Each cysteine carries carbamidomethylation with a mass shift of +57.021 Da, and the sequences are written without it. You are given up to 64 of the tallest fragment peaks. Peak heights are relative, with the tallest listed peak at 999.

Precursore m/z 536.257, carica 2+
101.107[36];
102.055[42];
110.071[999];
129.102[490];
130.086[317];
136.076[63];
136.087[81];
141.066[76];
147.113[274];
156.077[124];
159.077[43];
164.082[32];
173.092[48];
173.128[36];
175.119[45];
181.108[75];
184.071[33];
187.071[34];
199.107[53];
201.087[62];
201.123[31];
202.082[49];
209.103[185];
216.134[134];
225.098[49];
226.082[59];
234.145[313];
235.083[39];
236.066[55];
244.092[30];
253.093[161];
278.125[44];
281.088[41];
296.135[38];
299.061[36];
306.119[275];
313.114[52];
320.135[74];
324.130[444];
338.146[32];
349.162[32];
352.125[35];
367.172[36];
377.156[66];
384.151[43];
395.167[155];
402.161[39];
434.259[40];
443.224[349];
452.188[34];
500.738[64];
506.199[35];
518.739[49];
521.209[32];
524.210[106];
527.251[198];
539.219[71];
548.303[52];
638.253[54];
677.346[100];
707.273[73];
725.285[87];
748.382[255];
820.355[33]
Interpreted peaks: 147.113 [y1 +K]; 234.145 [y2 +S]; 434.259 [y4 +SL]; 548.303 [y5 +N]; 677.346 [y6 +E]; 748.382 [y7 +A]; 443.224 [y8^2 +H]; 500.738 [y9^2 +D]; 187.071 [b2 +AD]; 324.130 [b3 +H]; 395.167 [b4 +A]; 524.210 [b5 +E]; 638.253 [b6 +N]; 725.285 [b7 +S]; 129.102 [y1-18]; 130.086 [y1-17]; 216.134 [y2-18]; 306.119 [b3-18]; 377.156 [b4-18]; 506.199 [b5-18]; 707.273 [b7-18]; 820.355 [b8-18]; 159.077 [a2]; 296.135 [a3]; 367.172 [a4]; 527.251 [precursor-18^2]; 173.092 [internal AE-28]; 173.128 [internal SL-28]; 181.108 [internal HA-28]; 184.071 [internal NS-18]; 201.087 [internal AE]; 201.123 [internal SL]; 202.082 [internal NS]; 209.103 [internal HA]; 225.098 [internal DH-28]; 226.082 [internal EN-18]; 244.092 [internal EN]; 253.093 [internal DH]; 320.135 [internal HAE-18]; 338.146 [internal HAE]; 402.161 [internal AENS]; 452.188 [internal HAEN]; 101.107 [immonium K]; 102.055 [immonium E]; 110.071 [immonium H]
Assignment: ADHAENSLSK 0.99
Modifications: none
Chemical formula: C43H70N14O18
Explained intensity: 86%
Cleavages seen: 9 of 9
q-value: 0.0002
Precursor neutral mass: 1070.499 Da
Residues the ladder does not order: none

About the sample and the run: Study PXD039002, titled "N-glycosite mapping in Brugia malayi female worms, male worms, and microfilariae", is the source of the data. Biological source: Brugia malayi. The digesting enzyme was trypsin. The fragmentation method was HCD, and the measurements were made on Q Exactive.